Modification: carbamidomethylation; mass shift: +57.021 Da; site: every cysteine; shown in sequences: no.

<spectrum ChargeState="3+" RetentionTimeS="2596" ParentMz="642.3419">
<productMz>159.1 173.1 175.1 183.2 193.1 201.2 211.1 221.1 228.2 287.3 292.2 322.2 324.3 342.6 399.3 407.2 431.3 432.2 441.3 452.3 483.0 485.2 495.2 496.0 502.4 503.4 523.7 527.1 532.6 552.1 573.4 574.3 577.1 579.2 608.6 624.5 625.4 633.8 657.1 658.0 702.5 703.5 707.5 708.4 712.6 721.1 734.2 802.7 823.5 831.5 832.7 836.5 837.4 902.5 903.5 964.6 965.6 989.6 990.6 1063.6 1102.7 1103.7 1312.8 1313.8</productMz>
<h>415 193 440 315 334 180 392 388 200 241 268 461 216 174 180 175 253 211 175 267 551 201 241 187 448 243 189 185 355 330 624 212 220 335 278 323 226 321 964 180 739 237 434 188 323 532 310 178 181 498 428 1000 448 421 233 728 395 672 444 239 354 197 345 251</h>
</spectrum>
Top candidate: SAYYKPLLSAEEAAKQR (very strong)
Elemental formula: C86H137N23O27 | Precursor mass error: -0.8 ppm | Explained intensity: 49% | Backbone bonds with an ion: 14 of 16 | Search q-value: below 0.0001 | Source protein: Staphylococcal nuclease domain-containing protein 1 (Snd1, Q78PY7) | Organism: Mus musculus | Precursor neutral mass: 1924.004 Da | Order not fixed by the main ion series: S1-A2, K15-Q16
Assigned peaks: 175.1 is y1 | 431.3 is y3 | 502.4 is y4 | 573.4 is y5 | 287.3 is y5++ | 702.5 is y6 | 831.5 is y7 | 902.5 is y8 | 989.6 is y9 | 495.2 is y9++ | 1102.7 is y10 | 552.1 is y10++ | 608.6 is y11++ | 1312.8 is y12 | 657.1 is y12++ | 721.1 is y13++ | 802.7 is y14++ | 159.1 is b2 | 322.2 is b3 | 485.2 is b4 | 823.5 is b7 | 712.6 is b13++ | 574.3 is y5 isotope | 703.5 is y6 isotope | 903.5 is y8 isotope | 990.6 is y9 isotope | 1103.7 is y10 isotope | 1313.8 is y12 isotope

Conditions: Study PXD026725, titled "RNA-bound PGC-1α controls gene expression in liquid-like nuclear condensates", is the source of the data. The specimen is from Mus musculus. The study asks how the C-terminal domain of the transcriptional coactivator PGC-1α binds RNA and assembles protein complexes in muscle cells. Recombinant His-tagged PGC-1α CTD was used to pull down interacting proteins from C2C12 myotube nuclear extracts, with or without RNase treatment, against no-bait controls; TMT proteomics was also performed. Proteolysis: trypsin. The fragment scans are low resolution (about ±0.5 m/z).